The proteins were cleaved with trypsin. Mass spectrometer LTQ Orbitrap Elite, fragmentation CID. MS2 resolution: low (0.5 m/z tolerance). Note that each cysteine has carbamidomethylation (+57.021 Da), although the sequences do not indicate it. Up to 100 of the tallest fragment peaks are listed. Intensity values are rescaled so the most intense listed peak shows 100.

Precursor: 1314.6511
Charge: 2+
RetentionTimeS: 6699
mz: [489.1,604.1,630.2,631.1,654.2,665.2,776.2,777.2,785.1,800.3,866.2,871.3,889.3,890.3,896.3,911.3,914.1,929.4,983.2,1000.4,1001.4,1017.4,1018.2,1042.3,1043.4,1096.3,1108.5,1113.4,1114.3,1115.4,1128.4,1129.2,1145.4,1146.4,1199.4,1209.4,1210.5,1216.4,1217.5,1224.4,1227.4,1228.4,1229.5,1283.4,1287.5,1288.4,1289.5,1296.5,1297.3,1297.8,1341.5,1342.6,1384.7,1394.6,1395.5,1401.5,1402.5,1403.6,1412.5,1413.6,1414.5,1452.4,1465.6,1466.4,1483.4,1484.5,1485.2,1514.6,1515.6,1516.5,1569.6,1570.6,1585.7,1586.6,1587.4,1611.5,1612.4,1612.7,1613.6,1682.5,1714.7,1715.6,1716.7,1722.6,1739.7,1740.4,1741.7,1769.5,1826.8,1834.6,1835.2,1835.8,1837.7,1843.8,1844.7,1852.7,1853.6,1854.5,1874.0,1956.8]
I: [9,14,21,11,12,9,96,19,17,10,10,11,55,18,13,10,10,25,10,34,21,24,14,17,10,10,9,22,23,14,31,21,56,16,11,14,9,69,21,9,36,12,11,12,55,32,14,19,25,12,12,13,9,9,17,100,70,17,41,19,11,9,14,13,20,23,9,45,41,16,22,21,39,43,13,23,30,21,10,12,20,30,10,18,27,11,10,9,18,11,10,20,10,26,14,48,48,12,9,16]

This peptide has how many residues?
25 residues.

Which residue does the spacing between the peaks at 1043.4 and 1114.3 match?
Here the gap is 70.9, a match for alanine (A) with its residue mass of 71.0.

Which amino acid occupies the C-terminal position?
K, that is, lysine.

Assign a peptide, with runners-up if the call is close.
{"GLLESGDLEEALNAAQQIGDDTLQK": "99%"}

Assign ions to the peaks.
y4 489.1
y5 604.1
b7-H2O 654.2
y7 776.2
y7 M+1 777.2
b8 785.1
y8-H2O 871.3
y8 889.3
y8 M+1 890.3
b9-H2O 896.3
y9-NH3 1000.4
y9-NH3 M+1 1001.4
y9 1017.4
y9 M+1 1018.2
b10 1043.4
b11-H2O 1096.3
y21++ 1108.5
b11 1114.3
b11 M+1 1115.4
y10-NH3 1128.4
y10-NH3 M+1 1129.2
y10 1145.4
y10 M+1 1146.4
b12-H2O 1209.4
b12-H2O M+1 1210.5
y11 1216.4
y11 M+1 1217.5
b12 1227.4
b12 M+1 1228.4
y12 1287.5
y12 M+1 1288.4
b13 1341.5
b14-NH3 1395.5
y13 1401.5
y13 M+1 1402.5
b14 1412.5
b14 M+1 1413.6
b15-H2O 1465.6
b15-H2O M+1 1466.4
y14 1514.6
y14 M+1 1515.6
y15 1585.7
y15 M+1 1586.6
b16 1611.5
y16 1714.7
b17-NH3 1722.6
b17 1739.7
b18-NH3 1835.8
y17 1843.8
y17 M+1 1844.7
b18 1852.7
b18 M+1 1853.6
y18 1956.8

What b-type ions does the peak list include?
b8, b10, b11, b12, b13, b14, b16, b17 and b18.

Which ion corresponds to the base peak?
The peak at m/z 1401.5 is y13: the last 13 residues (NAAQQIGDDTLQK), charge 1+.

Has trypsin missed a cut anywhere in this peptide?
Missed sites: 0.

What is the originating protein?
Flagellar biosynthesis protein FlgM (CUJ84_Chr003301, A0A2K9Z632, Rhizobium leguminosarum), residues 240 to 264; it is shared, with other genes numbering 5.